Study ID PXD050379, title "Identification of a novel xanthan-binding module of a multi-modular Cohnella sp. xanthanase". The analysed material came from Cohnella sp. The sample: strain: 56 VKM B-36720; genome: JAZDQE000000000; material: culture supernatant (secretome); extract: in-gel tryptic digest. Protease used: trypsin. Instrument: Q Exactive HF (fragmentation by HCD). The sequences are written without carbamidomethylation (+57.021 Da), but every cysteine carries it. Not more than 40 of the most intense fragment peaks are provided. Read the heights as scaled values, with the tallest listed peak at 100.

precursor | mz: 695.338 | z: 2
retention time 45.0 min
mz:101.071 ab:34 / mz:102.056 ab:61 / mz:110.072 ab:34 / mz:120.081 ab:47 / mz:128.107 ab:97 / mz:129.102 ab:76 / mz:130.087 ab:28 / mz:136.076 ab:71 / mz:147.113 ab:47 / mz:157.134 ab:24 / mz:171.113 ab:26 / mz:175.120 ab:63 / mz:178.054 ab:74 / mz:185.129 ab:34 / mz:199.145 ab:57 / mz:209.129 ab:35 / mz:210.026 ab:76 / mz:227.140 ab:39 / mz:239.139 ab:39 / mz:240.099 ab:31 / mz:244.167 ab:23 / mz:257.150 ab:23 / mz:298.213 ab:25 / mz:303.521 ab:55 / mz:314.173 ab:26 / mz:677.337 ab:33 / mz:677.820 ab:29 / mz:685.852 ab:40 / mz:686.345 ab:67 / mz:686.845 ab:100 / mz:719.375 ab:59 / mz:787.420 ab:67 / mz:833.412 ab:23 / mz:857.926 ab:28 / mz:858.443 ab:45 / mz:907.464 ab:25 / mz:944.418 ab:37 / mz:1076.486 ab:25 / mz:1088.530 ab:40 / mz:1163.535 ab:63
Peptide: [Acetyl]-LASNENPFGSSPK
ID confidence: 80%
Also possible: other (confidence 20%)
Fragment matches:
147.113	y1
244.167	y2
719.375	y7
833.412	y8
1163.535	y11
227.140	b2
314.173	b3
129.102	y1-H2O
130.087	y1-NH3
209.129	b2-H2O
128.107	a1
199.145	a2
102.056	imm(E)
120.081	imm(F)